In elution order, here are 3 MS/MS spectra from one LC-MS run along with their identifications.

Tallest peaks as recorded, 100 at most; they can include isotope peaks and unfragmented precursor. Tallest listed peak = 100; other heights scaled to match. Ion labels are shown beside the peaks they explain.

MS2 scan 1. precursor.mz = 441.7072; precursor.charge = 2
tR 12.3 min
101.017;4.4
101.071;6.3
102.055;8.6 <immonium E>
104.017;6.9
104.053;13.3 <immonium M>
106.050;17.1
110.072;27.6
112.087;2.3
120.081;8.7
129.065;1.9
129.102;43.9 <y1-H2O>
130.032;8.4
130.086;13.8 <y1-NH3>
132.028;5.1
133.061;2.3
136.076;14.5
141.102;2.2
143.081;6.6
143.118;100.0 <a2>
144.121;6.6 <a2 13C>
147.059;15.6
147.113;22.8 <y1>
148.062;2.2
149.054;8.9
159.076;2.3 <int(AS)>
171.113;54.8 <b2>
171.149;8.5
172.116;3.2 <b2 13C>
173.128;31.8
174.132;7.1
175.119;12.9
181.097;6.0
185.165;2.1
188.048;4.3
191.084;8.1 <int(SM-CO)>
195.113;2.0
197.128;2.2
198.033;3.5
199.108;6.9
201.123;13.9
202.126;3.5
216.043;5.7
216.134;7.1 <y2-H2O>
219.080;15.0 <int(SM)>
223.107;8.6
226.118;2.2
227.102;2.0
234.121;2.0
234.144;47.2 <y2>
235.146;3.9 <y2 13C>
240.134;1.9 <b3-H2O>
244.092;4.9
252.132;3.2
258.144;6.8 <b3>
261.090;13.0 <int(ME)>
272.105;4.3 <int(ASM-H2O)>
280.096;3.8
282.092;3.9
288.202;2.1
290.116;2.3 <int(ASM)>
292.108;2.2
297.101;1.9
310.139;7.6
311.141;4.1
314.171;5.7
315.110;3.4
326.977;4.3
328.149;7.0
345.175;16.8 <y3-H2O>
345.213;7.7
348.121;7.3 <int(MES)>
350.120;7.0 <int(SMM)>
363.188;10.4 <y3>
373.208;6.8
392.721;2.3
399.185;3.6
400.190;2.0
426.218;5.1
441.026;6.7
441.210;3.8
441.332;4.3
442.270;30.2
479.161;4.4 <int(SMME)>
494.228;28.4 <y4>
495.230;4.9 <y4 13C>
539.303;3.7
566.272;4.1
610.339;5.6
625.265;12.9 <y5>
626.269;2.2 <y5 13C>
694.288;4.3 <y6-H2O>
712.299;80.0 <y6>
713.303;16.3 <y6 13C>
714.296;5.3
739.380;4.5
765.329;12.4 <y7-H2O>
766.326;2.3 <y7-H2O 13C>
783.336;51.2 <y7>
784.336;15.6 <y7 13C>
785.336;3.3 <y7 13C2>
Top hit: VASMMESK [almost certain, 99%]

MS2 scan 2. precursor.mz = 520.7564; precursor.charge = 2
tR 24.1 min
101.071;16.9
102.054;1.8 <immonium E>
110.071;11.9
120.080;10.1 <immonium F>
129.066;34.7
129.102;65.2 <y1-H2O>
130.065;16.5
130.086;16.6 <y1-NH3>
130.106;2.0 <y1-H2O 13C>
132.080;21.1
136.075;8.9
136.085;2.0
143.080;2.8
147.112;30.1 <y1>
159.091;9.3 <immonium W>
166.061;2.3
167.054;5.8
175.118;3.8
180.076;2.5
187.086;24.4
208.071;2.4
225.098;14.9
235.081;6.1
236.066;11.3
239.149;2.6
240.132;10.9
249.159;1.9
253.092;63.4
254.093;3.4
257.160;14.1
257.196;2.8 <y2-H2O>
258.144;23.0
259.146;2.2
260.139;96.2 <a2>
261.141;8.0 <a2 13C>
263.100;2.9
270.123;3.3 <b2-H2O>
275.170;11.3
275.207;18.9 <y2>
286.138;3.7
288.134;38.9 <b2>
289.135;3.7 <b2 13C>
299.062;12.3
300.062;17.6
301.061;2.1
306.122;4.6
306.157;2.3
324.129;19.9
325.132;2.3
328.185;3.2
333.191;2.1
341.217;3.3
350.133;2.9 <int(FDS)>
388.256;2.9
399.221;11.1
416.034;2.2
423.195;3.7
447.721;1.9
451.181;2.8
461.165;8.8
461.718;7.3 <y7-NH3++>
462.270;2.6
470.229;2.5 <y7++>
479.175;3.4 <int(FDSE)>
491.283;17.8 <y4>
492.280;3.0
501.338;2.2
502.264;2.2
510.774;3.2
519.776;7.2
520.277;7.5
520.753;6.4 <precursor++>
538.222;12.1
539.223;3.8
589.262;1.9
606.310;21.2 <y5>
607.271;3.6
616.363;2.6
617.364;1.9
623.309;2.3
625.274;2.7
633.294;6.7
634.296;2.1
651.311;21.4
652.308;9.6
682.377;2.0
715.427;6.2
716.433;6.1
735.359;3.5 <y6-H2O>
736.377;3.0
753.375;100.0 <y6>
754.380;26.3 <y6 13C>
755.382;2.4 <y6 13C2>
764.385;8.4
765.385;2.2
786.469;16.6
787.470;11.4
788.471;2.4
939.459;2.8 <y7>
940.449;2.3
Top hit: TWFDSEKK [almost certain, 99%]

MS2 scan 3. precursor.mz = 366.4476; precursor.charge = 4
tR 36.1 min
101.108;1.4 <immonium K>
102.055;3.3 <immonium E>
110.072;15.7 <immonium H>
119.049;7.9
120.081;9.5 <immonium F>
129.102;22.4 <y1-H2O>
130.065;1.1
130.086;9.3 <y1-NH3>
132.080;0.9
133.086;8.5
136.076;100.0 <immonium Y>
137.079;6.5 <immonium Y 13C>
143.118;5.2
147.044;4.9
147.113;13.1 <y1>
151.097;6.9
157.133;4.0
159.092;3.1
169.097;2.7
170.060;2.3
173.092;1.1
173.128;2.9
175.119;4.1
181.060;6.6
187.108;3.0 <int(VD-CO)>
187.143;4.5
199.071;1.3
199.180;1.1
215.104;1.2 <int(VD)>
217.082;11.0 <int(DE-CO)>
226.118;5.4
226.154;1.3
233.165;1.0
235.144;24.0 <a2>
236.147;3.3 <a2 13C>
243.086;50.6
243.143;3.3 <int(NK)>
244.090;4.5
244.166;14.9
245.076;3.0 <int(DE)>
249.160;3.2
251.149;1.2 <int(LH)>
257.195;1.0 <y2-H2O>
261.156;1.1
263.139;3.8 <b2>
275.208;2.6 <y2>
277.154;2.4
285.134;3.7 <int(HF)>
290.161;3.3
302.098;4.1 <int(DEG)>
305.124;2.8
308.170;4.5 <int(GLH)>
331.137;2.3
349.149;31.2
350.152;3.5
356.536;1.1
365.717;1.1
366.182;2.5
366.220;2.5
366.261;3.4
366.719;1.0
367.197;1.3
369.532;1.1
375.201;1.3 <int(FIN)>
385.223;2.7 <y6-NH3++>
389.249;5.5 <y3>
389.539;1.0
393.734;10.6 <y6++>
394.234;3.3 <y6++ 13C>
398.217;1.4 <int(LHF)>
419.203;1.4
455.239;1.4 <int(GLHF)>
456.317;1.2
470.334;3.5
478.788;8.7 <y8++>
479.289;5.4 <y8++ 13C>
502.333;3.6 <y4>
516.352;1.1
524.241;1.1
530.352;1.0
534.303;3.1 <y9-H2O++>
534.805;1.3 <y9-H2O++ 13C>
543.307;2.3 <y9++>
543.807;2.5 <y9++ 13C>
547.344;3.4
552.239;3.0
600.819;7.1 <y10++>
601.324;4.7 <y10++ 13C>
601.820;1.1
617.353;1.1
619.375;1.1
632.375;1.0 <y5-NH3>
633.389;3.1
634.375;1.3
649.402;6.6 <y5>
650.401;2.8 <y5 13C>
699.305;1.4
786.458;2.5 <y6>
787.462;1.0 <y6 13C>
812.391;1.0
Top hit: YVDEGLHFINKK [almost certain, 99%]

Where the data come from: The sample is from Homo sapiens. Recorded for this sample: material: ejaculated spermatozoa. Proteins were cut into peptides with trypsin. Fragment ions were generated by HCD.